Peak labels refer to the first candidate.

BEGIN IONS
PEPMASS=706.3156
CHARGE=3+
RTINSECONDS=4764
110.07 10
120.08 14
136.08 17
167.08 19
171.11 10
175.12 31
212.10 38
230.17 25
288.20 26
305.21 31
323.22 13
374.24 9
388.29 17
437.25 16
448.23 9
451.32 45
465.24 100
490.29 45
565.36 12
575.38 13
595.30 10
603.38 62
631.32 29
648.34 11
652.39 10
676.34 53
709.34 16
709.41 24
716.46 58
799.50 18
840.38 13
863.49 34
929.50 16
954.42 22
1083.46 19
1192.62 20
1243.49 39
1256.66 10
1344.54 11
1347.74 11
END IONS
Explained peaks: b1 at 465.24; b3 at 676.34; y9 at 1243.49; tag ion at 305.21; y1 at 175.12; y7 at 954.42; y8 at 1083.46; y5 at 709.34; a1 at 437.25; imm. F at 120.08; y6 at 840.38; a3 at 648.34; y10 at 1344.54; y4 at 595.30; y3 at 448.23
Peptide candidates:
  (tmtpro)-C(cam)PNPTC(cam)ENMNFSWR, secure, 99%
PTMs: a TMTpro tag on the N-terminus, carbamidomethylation on C1 and carbamidomethylation on C6 | Elemental formula: C83[13C]7H134N24[15N]2O27S3 | Calculated monoisotopic mass: 2115.9249 Da | Mass error: +0.0 ppm | Bonds covered: 11 of 13 | Residues the ladder does not order: P2-N3, S12-W13
Likely also present: (tmtpro)-GQILM(ox)PNIGYGSNK(tmtpro), charge 3, m/z 706.06; its peaks: y1 at 451.32; b2 at 490.29; y2 at 565.36; b3 at 603.38; y3 at 652.39; y4 at 709.41; b4 at 716.46; b5 at 863.49; y6 at 929.50

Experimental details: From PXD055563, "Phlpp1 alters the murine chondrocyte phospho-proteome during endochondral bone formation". organism=Mus musculus. Conditions of this sample: material: chondrocytes; extract: total protein (unenriched); fraction: 02. The enzyme used for digestion was trypsin. Acquisition was done on Orbitrap Fusion Lumos.